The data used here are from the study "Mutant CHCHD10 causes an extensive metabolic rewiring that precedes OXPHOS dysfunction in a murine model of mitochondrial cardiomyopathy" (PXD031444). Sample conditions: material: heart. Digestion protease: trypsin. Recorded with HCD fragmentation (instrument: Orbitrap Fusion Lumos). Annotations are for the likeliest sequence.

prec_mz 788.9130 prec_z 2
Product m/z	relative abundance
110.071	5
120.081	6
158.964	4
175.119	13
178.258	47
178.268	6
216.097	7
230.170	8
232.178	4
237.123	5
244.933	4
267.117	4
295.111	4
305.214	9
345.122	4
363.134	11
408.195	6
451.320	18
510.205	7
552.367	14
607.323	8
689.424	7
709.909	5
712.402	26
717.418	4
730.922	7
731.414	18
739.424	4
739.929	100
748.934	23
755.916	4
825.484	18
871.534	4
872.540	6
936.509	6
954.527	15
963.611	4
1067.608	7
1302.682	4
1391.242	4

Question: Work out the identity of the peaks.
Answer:
120.081,F immonium
216.097,b2
305.214,cleaved tag
345.122,b3-H2O
363.134,b3
408.195,int(M[Oxidation]FL)
451.320,y1
510.205,b4
552.367,y2
712.402,y3
825.484,y4
936.509,y5-H2O
954.527,y5
1067.608,y6

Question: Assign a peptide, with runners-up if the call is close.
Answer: NTM[Oxidation]FLEIC[Carbamidomethyl]TK[TMTpro]
Estimated confidence: 0.90